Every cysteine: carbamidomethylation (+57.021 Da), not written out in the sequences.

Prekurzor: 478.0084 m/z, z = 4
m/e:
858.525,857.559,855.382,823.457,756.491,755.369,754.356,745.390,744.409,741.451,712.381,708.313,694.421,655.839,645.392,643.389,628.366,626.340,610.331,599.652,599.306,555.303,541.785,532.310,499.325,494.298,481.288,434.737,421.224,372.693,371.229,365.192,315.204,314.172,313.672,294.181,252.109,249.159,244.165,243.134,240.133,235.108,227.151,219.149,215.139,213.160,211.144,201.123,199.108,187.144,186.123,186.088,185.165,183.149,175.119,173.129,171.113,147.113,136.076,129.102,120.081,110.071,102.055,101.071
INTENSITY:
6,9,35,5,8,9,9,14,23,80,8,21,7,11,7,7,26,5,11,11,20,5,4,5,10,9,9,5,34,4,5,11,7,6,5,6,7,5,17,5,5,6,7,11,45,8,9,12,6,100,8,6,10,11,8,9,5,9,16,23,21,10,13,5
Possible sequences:
1) LDEKIIDDVLEHGKER (90%)
Chemical formula: C82H137N23O29
Explained intensity: 14%
Bond coverage: 8 of 15
Neutral mass: 1908.004 Da
Assigned peaks: 599.306 y(10)^2+; 102.055 imm. E; 201.123 a(2); 655.839 y(11)^2+; 110.071 imm. H; 755.369 y(6); 175.119 y(1); 712.381 y(12)^2+; 694.421 b(6)-H2O; 313.672 y(5)^2+; 626.340 y(5); 434.737 y(7)^2+; 541.785 y(9)^2+
Another precursor seems to contribute: TLLEAIAPK, charge 2, m/z 478.29; its peaks: 147.113 y(1); 215.139 b(2); 244.165 y(2); 315.204 y(3); 499.325 y(5); 628.366 y(6); 741.451 y(7)

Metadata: Protein digestion was performed with trypsin. Tandem mass spectra were obtained on Orbitrap Exploris 480 by means of HCD fragmentation.